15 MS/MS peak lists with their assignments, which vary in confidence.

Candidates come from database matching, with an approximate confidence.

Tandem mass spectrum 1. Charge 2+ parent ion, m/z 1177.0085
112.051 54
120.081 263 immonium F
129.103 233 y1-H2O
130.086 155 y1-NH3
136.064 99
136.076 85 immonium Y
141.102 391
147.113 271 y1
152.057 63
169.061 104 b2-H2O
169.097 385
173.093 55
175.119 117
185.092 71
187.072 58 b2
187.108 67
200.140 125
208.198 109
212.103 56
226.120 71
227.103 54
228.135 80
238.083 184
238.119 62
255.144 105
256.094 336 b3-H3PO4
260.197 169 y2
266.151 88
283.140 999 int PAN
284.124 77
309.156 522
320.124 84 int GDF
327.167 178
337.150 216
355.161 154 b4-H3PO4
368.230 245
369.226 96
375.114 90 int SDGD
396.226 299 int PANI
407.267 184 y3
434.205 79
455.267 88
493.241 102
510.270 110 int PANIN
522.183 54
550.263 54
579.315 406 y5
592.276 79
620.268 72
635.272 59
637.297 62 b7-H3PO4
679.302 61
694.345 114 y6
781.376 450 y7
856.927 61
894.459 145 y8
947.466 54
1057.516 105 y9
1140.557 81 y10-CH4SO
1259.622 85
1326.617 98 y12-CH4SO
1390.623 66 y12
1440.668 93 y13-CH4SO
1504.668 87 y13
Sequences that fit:
* EGS[Phospho]VPANINGEM[Oxidation]YISDGDFIK at M+1 | 98%

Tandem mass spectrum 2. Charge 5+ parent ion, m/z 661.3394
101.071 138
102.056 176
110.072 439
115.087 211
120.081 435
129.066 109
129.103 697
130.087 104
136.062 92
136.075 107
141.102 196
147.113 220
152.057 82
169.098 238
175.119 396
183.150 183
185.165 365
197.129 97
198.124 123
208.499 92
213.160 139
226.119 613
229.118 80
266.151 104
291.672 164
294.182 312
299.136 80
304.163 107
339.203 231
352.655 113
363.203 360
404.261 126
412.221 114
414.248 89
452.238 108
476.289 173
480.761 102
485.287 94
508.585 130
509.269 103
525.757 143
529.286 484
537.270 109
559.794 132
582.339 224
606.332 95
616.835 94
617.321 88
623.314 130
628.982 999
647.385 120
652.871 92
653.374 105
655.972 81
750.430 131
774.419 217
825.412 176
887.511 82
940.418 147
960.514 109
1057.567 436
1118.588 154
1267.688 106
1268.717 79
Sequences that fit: unidentified

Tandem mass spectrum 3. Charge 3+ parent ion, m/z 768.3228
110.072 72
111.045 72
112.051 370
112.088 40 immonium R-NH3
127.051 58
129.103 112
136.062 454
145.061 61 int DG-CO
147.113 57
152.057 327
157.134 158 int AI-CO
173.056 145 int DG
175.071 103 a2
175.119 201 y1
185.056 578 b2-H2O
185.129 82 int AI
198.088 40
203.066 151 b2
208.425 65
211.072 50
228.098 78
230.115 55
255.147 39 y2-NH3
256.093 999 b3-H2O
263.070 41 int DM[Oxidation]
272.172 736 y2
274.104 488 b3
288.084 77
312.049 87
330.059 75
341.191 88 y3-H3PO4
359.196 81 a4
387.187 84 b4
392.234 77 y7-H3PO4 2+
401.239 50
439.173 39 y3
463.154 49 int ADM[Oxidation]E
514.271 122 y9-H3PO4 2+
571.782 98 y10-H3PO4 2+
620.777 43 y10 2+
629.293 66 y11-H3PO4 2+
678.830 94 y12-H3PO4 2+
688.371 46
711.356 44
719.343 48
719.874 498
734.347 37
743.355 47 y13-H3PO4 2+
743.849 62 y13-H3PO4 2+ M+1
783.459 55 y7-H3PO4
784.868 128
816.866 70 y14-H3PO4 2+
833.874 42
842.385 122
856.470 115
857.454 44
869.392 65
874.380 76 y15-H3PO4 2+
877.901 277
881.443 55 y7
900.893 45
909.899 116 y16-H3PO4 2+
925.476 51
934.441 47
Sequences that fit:
* DSAIADM[Oxidation]EVDDEDGTRKS[Phospho]PR | 95%

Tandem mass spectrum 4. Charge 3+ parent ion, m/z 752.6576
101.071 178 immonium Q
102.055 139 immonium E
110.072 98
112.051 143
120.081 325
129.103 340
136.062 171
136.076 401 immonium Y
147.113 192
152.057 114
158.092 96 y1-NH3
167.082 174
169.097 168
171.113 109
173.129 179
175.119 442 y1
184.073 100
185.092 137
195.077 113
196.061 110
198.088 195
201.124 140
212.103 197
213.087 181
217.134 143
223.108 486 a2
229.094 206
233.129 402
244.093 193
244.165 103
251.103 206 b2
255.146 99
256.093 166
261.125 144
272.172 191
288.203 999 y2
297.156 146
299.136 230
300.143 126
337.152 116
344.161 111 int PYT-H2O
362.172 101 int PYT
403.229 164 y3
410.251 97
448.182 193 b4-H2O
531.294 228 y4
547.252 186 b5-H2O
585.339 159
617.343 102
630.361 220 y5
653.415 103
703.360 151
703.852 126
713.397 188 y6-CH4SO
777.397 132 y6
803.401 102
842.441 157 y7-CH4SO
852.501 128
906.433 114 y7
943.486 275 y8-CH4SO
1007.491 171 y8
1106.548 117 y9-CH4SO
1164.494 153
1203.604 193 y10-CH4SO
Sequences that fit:
* SYSQVDQT[Phospho]PYTEM[Oxidation]VQDLR | 65%
* SYS[Phospho]QVDQTPYTEM[Oxidation]VQDLR | 30%
The doubt is over which residue is modified.

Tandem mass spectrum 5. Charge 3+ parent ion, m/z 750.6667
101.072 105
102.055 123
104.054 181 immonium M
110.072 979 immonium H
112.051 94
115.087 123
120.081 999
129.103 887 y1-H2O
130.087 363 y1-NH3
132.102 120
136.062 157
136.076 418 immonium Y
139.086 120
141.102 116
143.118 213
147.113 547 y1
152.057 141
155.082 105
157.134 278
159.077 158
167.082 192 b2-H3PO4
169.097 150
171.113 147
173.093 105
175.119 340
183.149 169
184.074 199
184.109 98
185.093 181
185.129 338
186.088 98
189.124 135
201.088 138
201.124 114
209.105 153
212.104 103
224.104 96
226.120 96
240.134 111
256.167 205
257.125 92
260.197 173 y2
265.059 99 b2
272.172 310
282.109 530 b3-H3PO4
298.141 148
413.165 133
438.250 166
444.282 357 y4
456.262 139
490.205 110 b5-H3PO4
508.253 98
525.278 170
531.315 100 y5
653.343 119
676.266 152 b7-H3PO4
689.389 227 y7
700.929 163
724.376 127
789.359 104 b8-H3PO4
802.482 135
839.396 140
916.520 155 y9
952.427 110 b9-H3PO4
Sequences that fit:
* S[Phospho]PDAHADLYM[Oxidation]HNLSASPSLK | 99%

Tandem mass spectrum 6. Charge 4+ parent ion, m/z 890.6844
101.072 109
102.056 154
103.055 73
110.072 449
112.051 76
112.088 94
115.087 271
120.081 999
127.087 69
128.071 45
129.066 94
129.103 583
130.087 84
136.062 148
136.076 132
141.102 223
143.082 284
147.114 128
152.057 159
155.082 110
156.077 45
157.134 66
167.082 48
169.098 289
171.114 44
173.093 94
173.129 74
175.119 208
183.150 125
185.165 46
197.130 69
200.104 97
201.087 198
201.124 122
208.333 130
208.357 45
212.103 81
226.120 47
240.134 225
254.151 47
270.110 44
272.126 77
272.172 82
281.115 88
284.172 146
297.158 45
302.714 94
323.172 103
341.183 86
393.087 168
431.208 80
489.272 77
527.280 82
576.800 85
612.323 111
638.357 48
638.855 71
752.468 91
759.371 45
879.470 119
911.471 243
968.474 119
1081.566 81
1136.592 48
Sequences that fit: no peptide assigned

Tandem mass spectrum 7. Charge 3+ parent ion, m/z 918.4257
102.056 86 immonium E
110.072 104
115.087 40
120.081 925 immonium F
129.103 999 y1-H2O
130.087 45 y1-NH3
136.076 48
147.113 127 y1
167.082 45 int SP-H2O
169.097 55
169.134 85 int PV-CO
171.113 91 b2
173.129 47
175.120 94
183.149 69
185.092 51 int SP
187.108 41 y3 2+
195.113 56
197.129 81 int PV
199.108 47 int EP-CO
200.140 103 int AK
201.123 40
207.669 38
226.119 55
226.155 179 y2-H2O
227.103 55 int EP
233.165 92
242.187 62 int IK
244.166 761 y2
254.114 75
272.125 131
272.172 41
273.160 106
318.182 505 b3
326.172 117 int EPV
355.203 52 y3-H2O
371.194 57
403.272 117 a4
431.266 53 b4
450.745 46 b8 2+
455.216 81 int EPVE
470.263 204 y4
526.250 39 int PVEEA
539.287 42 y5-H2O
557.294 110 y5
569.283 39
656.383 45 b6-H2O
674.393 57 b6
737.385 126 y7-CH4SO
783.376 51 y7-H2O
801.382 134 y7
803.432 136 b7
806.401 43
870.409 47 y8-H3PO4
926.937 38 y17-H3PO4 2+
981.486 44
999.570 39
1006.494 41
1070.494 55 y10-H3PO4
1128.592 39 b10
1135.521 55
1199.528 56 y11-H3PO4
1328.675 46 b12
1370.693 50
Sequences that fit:
* LGFIKDEPVEEAKEAES[Phospho]PM[Oxidation]SPEPK | 99%

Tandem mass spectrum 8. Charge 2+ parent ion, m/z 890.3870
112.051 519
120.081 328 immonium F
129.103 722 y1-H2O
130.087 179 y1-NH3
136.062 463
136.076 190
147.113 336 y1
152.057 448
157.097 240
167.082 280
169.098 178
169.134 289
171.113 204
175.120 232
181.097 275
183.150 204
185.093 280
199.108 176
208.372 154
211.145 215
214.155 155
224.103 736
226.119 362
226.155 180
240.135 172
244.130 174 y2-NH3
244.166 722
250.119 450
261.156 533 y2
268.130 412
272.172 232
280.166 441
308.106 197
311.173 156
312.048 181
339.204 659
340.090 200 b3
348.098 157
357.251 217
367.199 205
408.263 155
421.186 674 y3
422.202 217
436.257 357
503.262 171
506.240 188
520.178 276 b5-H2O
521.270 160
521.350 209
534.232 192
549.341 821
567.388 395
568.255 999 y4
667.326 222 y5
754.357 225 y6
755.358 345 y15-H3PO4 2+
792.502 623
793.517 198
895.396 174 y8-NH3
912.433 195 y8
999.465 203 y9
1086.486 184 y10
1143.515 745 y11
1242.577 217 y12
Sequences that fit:
* ATS[Phospho]PTVGSSSASVFC[Carbamidomethyl]NK | 90%
* AT[Phospho]SPTVGSSSASVFC[Carbamidomethyl]NK | 5%
The doubt is over which residue is modified.

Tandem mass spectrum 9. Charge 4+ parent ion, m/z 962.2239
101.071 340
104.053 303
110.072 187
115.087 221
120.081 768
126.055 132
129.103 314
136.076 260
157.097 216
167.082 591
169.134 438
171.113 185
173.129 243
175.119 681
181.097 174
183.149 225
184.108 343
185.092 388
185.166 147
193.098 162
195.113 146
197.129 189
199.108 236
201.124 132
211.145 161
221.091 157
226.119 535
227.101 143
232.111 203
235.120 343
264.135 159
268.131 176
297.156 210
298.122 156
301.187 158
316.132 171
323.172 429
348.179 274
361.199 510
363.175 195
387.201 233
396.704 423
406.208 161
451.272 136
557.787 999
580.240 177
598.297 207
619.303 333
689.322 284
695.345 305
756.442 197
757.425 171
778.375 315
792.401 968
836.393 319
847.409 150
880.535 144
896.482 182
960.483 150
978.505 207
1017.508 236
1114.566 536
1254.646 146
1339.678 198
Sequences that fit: no confident match

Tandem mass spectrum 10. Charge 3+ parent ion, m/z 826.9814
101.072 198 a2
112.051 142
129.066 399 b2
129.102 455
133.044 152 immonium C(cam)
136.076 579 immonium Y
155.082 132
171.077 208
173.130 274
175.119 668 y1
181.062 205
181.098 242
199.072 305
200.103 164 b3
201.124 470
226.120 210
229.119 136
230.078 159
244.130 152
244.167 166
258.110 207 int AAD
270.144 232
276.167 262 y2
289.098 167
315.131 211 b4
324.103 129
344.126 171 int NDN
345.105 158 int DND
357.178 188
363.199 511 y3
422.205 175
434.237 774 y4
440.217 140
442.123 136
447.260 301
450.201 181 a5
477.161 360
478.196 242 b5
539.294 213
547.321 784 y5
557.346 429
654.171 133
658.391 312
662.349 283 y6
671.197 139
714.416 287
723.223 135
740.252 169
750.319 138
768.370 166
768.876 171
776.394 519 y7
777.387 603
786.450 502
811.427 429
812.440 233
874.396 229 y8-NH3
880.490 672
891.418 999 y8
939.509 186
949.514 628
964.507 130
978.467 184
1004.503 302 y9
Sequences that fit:
* GAADYC[Carbamidomethyl]PS[Phospho]DNDNDIDNDLASTR | 98%

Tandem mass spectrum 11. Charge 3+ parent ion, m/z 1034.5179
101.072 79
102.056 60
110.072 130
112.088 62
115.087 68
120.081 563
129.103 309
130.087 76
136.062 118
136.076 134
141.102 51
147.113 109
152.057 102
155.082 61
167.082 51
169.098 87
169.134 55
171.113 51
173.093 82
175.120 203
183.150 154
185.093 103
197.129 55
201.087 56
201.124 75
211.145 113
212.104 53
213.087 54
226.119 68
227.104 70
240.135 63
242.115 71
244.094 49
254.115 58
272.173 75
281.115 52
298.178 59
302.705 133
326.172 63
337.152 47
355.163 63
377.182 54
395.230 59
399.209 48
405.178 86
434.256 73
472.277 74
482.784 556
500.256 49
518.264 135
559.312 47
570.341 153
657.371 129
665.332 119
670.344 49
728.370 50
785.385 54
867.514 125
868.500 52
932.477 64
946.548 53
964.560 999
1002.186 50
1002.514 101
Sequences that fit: unassigned

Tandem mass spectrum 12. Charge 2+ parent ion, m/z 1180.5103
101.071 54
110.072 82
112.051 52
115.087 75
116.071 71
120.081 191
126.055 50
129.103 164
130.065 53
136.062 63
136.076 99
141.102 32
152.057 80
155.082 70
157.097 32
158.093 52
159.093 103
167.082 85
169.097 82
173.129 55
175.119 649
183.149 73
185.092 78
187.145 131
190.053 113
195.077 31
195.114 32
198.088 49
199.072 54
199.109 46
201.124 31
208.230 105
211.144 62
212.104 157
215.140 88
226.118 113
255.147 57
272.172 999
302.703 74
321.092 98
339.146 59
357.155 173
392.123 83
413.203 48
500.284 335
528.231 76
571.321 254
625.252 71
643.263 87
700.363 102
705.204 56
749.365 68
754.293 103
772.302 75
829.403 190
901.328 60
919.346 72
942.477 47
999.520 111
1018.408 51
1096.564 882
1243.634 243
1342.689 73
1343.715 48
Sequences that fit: no reliable match

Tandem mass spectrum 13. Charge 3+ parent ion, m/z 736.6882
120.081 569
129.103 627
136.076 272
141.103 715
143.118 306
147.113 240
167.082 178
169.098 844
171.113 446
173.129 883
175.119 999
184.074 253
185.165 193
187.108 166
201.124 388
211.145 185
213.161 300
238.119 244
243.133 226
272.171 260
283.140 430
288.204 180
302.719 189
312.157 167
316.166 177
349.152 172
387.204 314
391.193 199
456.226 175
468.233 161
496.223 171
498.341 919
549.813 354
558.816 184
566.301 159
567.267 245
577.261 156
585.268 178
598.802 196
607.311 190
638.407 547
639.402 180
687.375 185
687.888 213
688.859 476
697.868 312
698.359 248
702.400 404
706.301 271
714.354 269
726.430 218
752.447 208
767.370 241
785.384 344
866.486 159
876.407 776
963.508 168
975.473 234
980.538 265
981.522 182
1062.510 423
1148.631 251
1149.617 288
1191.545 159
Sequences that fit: no peptide assigned

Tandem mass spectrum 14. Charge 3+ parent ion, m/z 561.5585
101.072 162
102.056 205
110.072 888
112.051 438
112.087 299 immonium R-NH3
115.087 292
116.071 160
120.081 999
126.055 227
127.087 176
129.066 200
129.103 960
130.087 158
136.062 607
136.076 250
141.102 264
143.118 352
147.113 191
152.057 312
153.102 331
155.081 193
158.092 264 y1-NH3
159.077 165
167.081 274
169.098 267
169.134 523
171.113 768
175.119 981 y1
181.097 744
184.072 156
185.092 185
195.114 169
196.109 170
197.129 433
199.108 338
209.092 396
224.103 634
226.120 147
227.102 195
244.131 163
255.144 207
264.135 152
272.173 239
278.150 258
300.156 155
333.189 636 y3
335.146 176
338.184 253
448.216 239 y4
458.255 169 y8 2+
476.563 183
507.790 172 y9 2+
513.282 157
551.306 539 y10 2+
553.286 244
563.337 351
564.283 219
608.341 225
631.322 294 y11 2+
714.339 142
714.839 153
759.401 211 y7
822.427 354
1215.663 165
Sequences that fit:
* SS[Phospho]S[Phospho]C[Carbamidomethyl]SVRPTLDTGR | 35%
* S[Phospho]SS[Phospho]C[Carbamidomethyl]SVRPTLDTGR | 30%
* S[Phospho]S[Phospho]SC[Carbamidomethyl]SVRPTLDTGR | 30%
The doubt is over which residue is modified.

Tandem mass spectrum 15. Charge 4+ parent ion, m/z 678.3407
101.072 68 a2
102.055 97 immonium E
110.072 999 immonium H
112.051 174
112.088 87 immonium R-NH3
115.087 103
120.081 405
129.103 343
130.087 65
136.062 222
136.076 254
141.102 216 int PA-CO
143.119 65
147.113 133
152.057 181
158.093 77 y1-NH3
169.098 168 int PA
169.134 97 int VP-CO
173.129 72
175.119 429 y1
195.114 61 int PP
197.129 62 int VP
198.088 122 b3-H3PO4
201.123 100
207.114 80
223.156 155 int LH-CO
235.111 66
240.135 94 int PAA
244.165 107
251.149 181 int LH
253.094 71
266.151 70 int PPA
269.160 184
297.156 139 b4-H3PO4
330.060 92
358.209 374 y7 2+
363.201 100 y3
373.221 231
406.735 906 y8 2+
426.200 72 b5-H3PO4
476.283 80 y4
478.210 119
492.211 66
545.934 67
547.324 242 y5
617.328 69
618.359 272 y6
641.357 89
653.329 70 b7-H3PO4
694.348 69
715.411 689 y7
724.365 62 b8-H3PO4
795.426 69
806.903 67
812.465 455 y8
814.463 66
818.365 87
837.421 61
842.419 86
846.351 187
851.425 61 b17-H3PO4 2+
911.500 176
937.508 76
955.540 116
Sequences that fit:
* AGS[Phospho]VENLAALLHM[Oxidation]HSTAVPPAALTSR | 85%
* AGSVENLAALLHM[Oxidation]HS[Phospho]TAVPPAALTSR | 5%
The doubt is over which residue is modified.

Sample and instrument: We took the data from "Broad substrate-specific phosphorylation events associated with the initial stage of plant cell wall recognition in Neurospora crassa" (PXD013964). Sample origin: Neurospora crassa. The data come from Q Exactive.